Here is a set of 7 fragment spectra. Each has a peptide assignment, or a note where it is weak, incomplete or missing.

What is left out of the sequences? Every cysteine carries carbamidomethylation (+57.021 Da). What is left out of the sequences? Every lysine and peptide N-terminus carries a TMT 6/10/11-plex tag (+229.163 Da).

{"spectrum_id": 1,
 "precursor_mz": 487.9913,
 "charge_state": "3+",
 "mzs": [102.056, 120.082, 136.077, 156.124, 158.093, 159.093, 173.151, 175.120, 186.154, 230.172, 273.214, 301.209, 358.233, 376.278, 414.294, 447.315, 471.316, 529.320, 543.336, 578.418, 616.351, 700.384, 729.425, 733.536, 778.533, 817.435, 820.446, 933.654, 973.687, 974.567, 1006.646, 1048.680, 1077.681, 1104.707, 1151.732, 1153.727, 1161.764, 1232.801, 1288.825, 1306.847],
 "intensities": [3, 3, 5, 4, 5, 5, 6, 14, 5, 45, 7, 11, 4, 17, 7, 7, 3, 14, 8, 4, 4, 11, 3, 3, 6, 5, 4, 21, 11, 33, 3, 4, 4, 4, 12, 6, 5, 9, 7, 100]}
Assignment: AVSELKK 55%; else AVESLKK 15%
The peaks leave doubt about the order of one residue pair.
Ion assignments under the best match: E immonium (102.056), whole tag (230.172), a_1 (273.214), b_1 (301.209), y_1 (376.278), b_4 (616.351), y_2 (733.536), y_6 (1161.764)

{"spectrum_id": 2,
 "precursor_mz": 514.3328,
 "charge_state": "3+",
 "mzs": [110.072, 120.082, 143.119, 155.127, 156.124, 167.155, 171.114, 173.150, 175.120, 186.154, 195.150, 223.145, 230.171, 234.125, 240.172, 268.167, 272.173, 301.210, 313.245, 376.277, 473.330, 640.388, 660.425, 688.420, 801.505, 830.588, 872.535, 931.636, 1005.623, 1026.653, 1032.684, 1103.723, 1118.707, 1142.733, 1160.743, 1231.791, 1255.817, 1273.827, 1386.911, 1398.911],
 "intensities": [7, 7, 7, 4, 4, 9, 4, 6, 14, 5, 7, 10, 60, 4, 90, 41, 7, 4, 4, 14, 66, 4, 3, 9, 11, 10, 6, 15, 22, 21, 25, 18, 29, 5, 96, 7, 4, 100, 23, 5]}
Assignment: unassigned

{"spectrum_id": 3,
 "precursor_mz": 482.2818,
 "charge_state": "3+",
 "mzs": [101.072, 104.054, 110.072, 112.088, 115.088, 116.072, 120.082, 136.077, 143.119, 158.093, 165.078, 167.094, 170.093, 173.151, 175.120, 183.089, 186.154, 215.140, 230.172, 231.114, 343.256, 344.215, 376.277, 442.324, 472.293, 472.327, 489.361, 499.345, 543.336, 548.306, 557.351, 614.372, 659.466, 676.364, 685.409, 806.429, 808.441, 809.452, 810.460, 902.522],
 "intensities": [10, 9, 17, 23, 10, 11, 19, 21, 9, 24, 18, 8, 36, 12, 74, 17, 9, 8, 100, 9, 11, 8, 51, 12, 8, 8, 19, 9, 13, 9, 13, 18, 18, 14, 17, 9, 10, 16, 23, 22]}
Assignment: no peptide assigned

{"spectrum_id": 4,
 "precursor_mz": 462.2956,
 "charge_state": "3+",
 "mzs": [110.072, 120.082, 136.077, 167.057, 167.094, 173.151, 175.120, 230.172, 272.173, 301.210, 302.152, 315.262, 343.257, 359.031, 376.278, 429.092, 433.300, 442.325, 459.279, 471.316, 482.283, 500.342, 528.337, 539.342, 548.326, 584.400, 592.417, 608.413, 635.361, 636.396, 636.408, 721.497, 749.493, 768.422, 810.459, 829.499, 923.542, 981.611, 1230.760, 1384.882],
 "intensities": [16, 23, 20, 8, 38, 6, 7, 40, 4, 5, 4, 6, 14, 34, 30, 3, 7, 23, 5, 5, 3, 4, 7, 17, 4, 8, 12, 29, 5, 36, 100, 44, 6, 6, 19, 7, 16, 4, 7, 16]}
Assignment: not identified

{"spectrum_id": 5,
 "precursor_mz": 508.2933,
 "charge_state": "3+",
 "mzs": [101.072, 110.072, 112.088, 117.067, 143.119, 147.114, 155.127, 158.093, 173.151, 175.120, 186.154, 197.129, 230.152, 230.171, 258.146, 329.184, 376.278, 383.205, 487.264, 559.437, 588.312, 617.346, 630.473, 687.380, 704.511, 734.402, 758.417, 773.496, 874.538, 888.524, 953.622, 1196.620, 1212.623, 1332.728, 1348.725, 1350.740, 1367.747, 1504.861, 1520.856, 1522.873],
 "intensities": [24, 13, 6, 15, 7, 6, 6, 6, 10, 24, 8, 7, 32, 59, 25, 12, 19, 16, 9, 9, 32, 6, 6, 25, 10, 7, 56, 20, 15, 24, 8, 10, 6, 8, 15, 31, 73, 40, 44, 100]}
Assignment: none found

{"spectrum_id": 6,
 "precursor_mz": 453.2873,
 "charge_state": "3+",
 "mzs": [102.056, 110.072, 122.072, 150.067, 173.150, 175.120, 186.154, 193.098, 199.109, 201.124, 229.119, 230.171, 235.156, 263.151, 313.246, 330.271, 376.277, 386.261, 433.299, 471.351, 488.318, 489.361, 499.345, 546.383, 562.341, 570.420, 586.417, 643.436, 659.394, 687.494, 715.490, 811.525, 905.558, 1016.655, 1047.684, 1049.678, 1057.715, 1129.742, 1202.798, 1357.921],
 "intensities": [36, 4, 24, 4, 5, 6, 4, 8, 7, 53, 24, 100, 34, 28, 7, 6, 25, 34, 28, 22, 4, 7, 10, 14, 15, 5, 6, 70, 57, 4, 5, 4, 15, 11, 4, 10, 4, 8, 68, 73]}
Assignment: unidentified

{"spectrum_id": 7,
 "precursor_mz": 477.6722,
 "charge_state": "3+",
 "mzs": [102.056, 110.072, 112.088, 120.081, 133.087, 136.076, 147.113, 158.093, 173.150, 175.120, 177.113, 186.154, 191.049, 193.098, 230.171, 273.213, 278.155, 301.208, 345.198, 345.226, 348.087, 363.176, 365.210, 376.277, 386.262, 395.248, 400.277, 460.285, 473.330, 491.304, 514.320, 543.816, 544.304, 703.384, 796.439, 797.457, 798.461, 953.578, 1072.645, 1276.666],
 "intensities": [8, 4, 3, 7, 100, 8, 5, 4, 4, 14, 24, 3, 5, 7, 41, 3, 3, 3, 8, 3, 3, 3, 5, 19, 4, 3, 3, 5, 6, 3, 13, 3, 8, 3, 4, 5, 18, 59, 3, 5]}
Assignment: not identified

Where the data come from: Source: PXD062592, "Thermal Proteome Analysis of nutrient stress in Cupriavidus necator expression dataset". The sample under study is from Cupriavidus necator H16. The study examines how Cupriavidus necator H16 responds to nitrogen limitation, which induces PHA bioplastic production. Cells were grown 48 h in minimal gluconate medium with full or limited ammonium. They were compared by expression proteomics and by TMT-labelled thermal proteome profiling of intact cells across a heat gradient. Peptides were produced with trypsin as the protease. Recorded on Q Exactive. The peak lists were processed by MaxQuant, which moves fragments of known charge to their 1+ m/z.